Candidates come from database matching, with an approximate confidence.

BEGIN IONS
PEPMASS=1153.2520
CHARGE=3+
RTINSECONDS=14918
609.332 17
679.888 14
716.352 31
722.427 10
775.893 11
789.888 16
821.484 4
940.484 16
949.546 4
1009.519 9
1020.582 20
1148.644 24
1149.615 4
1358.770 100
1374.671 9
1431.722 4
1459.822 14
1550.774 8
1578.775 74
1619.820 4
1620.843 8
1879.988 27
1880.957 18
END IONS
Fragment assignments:
mz,ion
609.332,y5
679.888,y12(2+)
716.352,b13(2+)
722.427,y6
789.888,b14(2+)
821.484,y7
940.484,y16(2+)
949.546,y8
1009.519,b9
1020.582,y9
1148.644,y10
1358.770,y12
1374.671,b12
1431.722,b13
1459.822,y13
1550.774,a14
1578.775,b14
1879.988,y16
Proposed peptide: LSNELMHAIHDLGFPYC(cam)TPIQAQVLGYTLR
Conf.: 0.90
Chemical formula: C156H241N41O44S2
Calculated mass: 3456.7323 Da
Bonds covered: 12 of 29
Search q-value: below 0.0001
Protein's organism: Pseudomonas putida
Measured neutral mass: 3456.734 Da
Order not fixed by the main ion series: L1-I9, H10-L12, P15-C17, P19-I20, G26-R30

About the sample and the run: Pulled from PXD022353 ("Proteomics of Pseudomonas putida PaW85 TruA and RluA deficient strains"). The biological material was derived from Pseudomonas putida KT2440. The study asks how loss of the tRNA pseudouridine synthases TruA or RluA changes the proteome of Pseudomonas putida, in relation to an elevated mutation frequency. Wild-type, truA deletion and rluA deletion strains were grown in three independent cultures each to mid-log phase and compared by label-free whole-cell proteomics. Recorded for this sample: strain: PaW85 (KT2440 isogenic); material: whole cells; genotype: wild type; medium: M9 glucose + casamino acids; time: mid-log phase. The protease here was trypsin. The mass spectrometer was LTQ Orbitrap XL.